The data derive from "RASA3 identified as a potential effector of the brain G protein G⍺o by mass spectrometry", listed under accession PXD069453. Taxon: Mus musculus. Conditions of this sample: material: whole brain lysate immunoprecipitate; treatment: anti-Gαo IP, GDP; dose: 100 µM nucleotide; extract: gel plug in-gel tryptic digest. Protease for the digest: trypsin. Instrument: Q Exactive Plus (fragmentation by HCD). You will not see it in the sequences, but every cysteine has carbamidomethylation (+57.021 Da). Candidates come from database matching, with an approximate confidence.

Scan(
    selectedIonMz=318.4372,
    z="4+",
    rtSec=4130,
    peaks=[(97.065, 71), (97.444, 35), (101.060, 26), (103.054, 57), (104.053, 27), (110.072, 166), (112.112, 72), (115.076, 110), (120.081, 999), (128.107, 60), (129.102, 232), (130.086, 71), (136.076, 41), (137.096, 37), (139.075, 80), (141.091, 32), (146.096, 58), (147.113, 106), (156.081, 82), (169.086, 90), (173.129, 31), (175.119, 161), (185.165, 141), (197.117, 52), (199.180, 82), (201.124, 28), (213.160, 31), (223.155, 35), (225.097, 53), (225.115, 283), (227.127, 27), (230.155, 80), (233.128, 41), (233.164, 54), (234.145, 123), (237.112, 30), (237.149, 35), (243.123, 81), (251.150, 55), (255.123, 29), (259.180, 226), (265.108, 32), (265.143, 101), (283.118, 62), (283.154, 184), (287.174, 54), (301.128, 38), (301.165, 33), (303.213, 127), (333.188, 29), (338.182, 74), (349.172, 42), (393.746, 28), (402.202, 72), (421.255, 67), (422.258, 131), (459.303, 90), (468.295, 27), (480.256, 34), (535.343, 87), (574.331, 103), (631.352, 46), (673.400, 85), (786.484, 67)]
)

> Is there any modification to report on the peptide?
No, none to report.

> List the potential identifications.
1. FLSHLVDGVKR (prob. 99%)

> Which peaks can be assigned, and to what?
immonium H 110.07
immonium F 120.08
y1 175.12
y4^2 230.16
a2 233.16
y2 303.21
int. LSH 338.18
y7^2 393.75
y4 459.30
y5 574.33
y6 673.40
y7 786.48

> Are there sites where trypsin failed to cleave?
Missed cleavages: 1; C-terminal to K10.

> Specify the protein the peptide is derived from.
Exportin-7 (Xpo7, Q9EPK7), residues 303 to 313.